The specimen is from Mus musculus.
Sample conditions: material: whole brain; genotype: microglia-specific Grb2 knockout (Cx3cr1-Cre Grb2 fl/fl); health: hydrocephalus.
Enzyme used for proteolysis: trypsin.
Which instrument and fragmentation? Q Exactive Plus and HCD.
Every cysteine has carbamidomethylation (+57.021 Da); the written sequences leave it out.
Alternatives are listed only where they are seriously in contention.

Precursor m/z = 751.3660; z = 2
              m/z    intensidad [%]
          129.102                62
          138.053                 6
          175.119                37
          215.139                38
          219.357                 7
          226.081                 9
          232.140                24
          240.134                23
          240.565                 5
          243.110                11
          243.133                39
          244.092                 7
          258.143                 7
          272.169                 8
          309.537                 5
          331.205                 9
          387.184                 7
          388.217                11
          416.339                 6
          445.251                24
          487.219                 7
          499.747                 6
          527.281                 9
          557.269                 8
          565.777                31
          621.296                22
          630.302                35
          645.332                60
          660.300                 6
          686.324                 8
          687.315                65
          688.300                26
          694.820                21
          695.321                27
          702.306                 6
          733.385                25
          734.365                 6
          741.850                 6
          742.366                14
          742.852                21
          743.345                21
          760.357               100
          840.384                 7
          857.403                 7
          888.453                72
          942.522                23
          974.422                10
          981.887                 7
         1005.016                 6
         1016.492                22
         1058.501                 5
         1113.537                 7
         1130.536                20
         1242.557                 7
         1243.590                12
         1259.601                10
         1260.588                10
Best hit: IEENQKDAENVGR
Assignment confidence: 0.99
Mods: none | Molecular formula: C60H100N20O25 | Calculated monoisotopic mass: 1500.7168 Da | Mass error: +0.4 ppm | Bonds covered: 11 of 12 | Source protein: Calcium-dependent secretion activator 1 (Cadps, Q80TJ1) | Position in protein: 861-873 | Species: Mus musculus | Order not fixed by the main ion series: A8-E9
Peak annotations:
175.119: y1
215.139: a2
226.081: int. EN-H2O
232.140: y2
243.110: int. NQ
243.133: b2
244.092: int. EN
331.205: y3
445.251: y4
499.747: y9-H2O++
557.269: y5-NH3
565.777: y10++
621.296: y11-H2O++
630.302: y11++
645.332: y6
686.324: y12-NH3++
694.820: y12++
695.321: y12++ 13C
742.366: b6
742.852: prec-NH3++
743.345: y7-NH3
760.357: y7
840.384: b7-NH3
857.403: b7
888.453: y8
1016.492: y9
1113.537: y10-NH3
1130.536: y10
1242.557: y11-NH3
1259.601: y11